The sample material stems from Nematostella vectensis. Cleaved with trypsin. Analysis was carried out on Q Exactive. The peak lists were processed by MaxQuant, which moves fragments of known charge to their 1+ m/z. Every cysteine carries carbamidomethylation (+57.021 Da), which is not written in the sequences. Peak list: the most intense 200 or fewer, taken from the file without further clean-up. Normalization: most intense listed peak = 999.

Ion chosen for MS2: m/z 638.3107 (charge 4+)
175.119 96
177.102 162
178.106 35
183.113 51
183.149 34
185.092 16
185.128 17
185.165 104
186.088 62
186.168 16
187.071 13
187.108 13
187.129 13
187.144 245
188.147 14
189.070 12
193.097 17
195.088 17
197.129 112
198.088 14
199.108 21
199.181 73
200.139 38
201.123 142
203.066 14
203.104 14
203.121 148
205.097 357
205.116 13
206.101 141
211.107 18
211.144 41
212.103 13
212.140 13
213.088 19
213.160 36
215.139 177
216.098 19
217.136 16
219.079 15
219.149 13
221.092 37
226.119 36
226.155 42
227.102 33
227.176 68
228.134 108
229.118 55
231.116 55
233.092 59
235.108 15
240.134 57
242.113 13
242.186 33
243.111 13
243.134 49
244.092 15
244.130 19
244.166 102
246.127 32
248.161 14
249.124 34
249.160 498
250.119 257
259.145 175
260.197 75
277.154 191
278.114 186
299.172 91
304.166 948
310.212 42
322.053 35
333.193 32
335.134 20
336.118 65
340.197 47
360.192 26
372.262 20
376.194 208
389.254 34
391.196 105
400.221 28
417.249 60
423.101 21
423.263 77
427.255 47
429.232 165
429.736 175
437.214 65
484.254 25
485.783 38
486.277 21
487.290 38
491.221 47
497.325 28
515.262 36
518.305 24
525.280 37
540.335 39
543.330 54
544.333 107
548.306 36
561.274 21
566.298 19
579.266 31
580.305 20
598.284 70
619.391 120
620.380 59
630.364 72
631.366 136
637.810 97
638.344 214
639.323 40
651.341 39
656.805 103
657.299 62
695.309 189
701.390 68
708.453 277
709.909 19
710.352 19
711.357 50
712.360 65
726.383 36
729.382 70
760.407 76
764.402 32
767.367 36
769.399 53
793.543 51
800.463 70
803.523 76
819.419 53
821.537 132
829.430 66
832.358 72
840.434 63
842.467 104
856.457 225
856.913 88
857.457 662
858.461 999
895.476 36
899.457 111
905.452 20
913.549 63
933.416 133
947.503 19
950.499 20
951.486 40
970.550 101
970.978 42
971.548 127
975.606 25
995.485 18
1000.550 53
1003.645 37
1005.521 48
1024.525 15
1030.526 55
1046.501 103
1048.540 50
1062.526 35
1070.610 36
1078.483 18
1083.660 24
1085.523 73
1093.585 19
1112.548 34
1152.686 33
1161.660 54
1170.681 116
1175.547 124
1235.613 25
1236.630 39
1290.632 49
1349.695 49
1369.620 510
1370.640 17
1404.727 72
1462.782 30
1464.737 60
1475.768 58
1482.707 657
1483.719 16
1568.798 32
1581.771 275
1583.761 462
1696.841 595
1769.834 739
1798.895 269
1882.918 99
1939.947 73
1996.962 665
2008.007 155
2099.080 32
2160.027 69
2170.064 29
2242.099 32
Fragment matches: 175.119 y1, 228.134 int GGL, 249.160 a2, 259.145 b2-18, 277.154 b2, 278.114 int YGG, 335.134 int NYG, 376.194 y4, 391.196 b3, 437.214 int IGHE, 491.221 y5, 579.266 y11-18^2, 656.805 y12^2, 695.309 y7, 856.913 y16^2, 933.416 y9, 1046.501 y10, 1175.547 y11, 1369.620 y13, 1482.707 y14, 1483.719 y14 M+1, 1581.771 y15, 1769.834 y17, 1882.918 y18, 1939.947 y19, 1996.962 y20, 2160.027 y21
Candidate sequences: {"YLNYGGLGMVIGHEITHGFDGSGR": "99%"}
PTMs: none; Chemical formula: C113H168N32O34S; Explained intensity: 29%; Cleavages seen: 18 of 23; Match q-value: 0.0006; Measured neutral mass: 2549.214 Da; Residues whose order the peaks leave open: Y1-L2, T16-H17, G18-F19, G21-G23